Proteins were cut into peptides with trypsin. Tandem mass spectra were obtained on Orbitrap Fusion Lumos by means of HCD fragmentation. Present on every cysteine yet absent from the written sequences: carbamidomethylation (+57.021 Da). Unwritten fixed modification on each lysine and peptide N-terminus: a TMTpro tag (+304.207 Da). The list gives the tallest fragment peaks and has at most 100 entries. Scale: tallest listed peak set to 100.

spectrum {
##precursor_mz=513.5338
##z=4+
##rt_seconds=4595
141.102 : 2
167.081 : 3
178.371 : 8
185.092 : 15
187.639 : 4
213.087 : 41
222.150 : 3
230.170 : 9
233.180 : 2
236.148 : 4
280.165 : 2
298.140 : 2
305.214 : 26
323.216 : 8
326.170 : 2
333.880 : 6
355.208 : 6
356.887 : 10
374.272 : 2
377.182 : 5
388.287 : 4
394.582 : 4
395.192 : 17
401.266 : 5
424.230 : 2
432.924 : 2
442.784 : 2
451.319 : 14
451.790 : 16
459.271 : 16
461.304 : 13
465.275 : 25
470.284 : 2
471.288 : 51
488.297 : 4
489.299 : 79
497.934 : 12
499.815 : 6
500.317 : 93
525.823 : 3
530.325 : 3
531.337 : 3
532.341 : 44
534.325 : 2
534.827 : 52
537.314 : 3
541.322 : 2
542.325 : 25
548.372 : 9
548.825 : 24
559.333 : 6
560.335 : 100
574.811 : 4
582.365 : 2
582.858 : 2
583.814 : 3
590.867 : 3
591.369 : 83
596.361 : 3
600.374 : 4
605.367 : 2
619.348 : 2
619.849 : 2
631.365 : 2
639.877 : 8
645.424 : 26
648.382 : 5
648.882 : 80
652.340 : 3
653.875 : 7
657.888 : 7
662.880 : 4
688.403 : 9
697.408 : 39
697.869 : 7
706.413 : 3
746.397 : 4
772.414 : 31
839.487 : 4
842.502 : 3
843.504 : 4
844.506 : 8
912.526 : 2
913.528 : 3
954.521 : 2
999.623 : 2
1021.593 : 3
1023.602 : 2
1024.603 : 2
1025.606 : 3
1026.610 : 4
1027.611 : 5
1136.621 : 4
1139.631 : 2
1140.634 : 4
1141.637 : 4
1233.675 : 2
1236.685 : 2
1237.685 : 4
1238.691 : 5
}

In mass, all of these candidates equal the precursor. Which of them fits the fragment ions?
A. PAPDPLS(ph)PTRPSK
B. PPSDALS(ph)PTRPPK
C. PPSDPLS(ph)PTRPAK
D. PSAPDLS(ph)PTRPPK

D fits best.

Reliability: 0.99
Explained peaks: int PD-CO at 185.092; int PD at 213.087; tag ion at 305.214; y3++ at 323.216; int PDL at 326.170; y6+++ at 333.880; int PTR at 355.208; a1 at 374.272; y4++ at 401.266; y5-H2O++ at 442.784; y1 at 451.319; y5++ at 451.790; a2 at 461.304; b2-H2O at 471.288; b2 at 489.299; y10+++ at 497.934; y6++ at 500.317; a3 at 532.341; y7-H3PO4++ at 534.827; b3-H2O at 542.325; y2 at 548.372; b3 at 560.335; y7-H2O++ at 574.811; y7++ at 583.814; y8-H3PO4++ at 591.369; y3 at 645.424; y9-H3PO4++ at 648.882; y10-H3PO4++ at 697.408; y9++ at 697.869; y10++ at 746.397; b5 at 772.414; b7-H3PO4 at 954.521; y6 at 999.623